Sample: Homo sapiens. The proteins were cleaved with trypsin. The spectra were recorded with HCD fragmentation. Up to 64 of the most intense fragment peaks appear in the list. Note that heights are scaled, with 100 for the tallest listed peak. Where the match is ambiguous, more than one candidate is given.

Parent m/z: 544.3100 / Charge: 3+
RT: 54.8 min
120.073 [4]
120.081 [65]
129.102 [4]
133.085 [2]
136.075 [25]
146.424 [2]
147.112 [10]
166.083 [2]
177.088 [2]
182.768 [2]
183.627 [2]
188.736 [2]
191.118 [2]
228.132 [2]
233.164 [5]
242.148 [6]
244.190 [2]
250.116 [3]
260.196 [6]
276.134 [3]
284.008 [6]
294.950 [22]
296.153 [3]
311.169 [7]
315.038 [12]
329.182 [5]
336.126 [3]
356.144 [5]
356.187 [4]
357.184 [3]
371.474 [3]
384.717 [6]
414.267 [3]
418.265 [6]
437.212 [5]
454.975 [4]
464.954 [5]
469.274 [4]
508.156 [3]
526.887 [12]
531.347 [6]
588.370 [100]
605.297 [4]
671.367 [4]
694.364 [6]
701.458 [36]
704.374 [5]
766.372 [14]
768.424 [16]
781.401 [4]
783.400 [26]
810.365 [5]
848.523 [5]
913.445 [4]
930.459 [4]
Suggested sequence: LQNIEGGAFLGLSALK [99%]
Chemical formula: C74H123N19O22
Monoisotopic mass: 1629.9090 Da
Mass error: -0.5 ppm
Source protein: SLIT and NTRK-like protein 4 (SLITRK4, Q8IW52)
Species: Homo sapiens
Observed mass: 1629.908 Da
Peak identities: 120.081 is Imm-F, 129.102 is y1-H2O, 147.112 is y1, 228.132 is int. NI, 242.148 is b2, 260.196 is y2, 276.134 is int. GAF, 329.182 is int. GLSA, 356.187 is b3, 418.265 is y4, 469.274 is b4, 531.347 is y5, 588.370 is y6, 701.458 is y7, 766.372 is b8-NH3, 783.400 is b8, 848.523 is y8, 913.445 is b9-NH3, 930.459 is b9